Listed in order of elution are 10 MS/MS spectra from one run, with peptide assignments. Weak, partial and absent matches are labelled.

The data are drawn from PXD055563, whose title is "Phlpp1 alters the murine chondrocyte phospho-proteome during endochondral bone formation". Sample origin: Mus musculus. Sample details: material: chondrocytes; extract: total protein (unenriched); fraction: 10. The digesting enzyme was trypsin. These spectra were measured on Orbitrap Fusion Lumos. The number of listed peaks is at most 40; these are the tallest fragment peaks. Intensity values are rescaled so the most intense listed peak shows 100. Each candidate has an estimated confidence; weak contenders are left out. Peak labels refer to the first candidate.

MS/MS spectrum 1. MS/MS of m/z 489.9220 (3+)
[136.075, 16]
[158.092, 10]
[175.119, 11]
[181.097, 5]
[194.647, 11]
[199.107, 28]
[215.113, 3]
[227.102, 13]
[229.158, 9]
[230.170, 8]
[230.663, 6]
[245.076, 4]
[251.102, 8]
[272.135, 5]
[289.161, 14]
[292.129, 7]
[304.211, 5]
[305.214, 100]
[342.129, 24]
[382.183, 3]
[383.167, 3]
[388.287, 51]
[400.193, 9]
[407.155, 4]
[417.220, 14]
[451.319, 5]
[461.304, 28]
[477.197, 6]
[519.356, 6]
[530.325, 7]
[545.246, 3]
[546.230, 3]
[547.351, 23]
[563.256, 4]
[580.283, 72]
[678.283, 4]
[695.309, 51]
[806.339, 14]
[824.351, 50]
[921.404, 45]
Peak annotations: -
Putative peptide: unknown

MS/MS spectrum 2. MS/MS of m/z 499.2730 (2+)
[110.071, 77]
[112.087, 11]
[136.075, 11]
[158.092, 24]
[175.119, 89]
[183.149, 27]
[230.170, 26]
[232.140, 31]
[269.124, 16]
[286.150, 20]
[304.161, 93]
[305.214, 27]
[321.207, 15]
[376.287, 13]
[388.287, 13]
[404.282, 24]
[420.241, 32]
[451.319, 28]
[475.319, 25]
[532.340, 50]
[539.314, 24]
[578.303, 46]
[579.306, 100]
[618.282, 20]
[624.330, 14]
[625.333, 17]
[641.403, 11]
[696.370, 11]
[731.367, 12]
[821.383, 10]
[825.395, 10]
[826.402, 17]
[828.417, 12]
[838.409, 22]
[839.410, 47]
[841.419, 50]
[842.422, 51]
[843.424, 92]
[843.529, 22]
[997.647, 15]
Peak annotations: 112.087 Imm-R-NH3, 158.092 y1-NH3, 175.119 y1, 232.140 y2, 286.150 y3-NH3, 305.214 cleaved tag, 420.241 b1, 578.303 y6, 624.330 b3
Putative peptide: (tmtpro)-DGFAAGR
Chance of being right: 35%
Could also be: other (65%)

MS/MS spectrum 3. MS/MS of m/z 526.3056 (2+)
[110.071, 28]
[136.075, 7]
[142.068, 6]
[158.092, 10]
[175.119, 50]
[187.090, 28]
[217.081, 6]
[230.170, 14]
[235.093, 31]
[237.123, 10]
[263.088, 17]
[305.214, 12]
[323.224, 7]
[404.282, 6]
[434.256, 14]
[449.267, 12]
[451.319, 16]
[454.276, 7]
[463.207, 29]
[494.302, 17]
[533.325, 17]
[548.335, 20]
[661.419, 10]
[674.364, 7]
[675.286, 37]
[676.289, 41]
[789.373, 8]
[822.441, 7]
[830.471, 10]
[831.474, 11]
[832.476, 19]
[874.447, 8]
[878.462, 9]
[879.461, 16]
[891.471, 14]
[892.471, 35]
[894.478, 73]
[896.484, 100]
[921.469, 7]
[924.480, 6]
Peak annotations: 158.092 y1-NH3, 175.119 y1, 305.214 cleaved tag, 449.267 b2, 548.335 b3, 661.419 b4
Putative peptide: (tmtpro)-GSVLSER
Chance of being right: 75%
Could also be: other (25%)

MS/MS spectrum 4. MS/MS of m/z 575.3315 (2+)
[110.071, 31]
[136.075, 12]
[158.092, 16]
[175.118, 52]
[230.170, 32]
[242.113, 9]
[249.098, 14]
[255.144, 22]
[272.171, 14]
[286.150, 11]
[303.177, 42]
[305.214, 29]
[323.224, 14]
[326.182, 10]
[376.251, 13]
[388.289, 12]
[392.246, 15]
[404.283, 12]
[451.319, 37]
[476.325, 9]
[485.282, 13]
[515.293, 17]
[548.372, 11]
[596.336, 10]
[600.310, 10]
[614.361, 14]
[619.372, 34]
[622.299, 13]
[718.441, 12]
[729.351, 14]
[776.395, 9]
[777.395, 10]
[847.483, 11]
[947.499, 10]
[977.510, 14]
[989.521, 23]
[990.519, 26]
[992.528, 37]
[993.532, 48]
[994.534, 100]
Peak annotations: 158.092 y1-NH3, 175.118 y1, 286.150 y2-NH3, 303.177 y2, 305.214 cleaved tag, 392.246 b1, 619.372 b3, 718.441 b4, 847.483 b5
Putative peptide: (tmtpro)-SLNVEQR
Chance of being right: 80%
Could also be: other (20%)

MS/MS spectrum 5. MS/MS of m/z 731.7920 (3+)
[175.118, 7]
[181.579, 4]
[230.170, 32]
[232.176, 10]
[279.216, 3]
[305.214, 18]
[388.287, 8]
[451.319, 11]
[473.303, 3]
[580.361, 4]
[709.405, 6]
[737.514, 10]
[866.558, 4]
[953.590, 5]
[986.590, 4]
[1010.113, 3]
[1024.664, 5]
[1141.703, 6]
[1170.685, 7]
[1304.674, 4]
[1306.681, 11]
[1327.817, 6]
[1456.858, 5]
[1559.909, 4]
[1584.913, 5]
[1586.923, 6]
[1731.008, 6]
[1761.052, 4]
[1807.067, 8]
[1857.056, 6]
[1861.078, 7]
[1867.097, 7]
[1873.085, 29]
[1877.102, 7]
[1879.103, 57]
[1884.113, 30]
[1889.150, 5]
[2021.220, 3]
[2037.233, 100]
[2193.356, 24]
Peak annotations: 305.214 cleaved tag, 451.319 y1, 580.361 y2, 709.405 y3, 737.514 b1, 866.558 b2, 953.590 b3, 1141.703 y4, 1327.817 y6, 1456.858 y7, 2193.356 precursor
Putative peptide: (tmtpro)-K(tmtpro)ESVK(tmtpro)EEK(tmtpro)
Chance of being right: 90%

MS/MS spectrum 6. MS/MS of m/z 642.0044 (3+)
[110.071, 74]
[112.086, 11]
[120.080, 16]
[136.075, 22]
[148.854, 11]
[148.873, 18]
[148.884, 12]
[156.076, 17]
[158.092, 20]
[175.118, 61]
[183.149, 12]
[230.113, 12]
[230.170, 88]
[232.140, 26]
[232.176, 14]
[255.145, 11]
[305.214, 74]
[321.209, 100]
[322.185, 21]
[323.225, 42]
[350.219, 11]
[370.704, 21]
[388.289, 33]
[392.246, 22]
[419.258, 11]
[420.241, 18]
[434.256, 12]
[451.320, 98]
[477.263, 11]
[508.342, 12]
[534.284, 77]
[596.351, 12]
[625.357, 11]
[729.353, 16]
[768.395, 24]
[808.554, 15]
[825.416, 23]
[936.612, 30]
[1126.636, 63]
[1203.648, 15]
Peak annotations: -
Putative peptide: no reliable match

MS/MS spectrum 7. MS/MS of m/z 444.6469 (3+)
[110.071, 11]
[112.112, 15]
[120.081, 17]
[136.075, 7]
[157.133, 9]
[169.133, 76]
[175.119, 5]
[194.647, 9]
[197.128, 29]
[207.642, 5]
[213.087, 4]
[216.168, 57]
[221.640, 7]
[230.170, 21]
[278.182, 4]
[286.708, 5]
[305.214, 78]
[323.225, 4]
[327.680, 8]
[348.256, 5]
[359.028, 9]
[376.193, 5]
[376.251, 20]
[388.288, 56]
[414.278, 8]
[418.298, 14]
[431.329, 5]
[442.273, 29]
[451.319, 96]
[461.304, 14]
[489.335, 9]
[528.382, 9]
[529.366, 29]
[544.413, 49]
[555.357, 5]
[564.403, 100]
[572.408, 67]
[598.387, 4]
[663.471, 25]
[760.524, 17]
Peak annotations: -
Putative peptide: no reliable match

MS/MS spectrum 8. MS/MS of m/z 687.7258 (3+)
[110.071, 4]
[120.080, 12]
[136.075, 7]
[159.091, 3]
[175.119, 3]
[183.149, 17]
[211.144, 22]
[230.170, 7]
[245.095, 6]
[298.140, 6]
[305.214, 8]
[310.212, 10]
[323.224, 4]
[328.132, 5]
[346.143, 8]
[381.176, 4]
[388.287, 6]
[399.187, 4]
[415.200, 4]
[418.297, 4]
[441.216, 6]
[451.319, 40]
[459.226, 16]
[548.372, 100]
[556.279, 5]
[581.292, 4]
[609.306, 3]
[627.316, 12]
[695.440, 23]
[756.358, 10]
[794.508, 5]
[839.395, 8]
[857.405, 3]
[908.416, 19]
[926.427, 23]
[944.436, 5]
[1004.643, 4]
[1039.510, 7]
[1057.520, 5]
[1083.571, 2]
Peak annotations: -
Putative peptide: not identified

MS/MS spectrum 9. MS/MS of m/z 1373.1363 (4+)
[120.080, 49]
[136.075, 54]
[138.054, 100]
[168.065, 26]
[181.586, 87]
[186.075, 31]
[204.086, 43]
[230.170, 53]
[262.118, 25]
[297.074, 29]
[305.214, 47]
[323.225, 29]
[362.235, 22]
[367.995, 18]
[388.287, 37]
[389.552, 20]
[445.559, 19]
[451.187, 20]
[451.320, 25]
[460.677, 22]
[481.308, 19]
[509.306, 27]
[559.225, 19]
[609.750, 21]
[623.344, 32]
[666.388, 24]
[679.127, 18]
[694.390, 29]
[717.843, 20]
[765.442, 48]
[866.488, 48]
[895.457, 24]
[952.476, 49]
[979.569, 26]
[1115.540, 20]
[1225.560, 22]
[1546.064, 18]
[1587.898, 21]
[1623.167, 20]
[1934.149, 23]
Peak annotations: -
Putative peptide: unknown

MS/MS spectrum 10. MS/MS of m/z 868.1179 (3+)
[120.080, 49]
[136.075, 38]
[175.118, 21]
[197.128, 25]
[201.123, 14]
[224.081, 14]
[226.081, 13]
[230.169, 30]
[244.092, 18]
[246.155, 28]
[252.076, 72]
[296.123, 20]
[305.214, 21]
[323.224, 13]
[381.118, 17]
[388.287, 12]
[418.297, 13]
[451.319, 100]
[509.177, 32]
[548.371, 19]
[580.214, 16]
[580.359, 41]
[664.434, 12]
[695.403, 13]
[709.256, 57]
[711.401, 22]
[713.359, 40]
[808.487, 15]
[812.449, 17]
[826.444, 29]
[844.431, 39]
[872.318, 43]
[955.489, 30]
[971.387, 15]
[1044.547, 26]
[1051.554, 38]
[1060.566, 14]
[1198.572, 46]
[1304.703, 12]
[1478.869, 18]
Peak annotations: -
Putative peptide: unassigned